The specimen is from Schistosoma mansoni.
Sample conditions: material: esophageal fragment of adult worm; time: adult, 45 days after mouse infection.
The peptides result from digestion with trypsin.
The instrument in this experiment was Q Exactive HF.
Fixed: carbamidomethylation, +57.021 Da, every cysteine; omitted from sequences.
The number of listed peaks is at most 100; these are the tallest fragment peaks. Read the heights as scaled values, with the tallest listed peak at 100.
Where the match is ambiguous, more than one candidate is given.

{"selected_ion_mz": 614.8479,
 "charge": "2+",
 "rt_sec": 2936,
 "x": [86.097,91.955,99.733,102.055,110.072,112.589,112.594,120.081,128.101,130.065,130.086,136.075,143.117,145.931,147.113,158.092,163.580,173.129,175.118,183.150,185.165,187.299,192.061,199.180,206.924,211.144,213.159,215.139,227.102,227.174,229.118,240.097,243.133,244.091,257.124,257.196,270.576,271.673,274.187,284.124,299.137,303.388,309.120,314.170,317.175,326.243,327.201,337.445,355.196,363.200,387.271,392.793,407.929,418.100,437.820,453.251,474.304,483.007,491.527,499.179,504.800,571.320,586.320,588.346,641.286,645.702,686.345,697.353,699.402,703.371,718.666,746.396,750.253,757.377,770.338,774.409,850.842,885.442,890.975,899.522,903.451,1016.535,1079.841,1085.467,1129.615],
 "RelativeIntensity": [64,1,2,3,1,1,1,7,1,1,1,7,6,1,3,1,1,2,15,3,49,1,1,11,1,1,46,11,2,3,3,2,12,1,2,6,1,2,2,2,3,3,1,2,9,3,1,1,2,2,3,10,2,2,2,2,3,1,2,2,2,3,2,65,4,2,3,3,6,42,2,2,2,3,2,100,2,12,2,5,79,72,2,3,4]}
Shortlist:
- VLIEADNSLVR (prob. 99%)
PTMs: none
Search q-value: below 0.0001
Taxon: Schistosoma mansoni
Annotated peaks:
y1 175.118
y2 274.187
y3 387.271
y4 474.304
y5 588.346
y6 703.371
y7 774.409
y8 903.451
y9 1016.535
y10 1129.615
b2 213.159
b3 326.243
y1-NH3 158.092
y5-NH3 571.320
y6-NH3 686.345
y7-NH3 757.377
y8-H2O 885.442
a2 185.165
LI-CO internal 199.180
IE-CO internal 215.139
LI internal 227.174
IE internal 243.133
IEA internal 314.170
imm(L/I) 86.097
imm(E) 102.055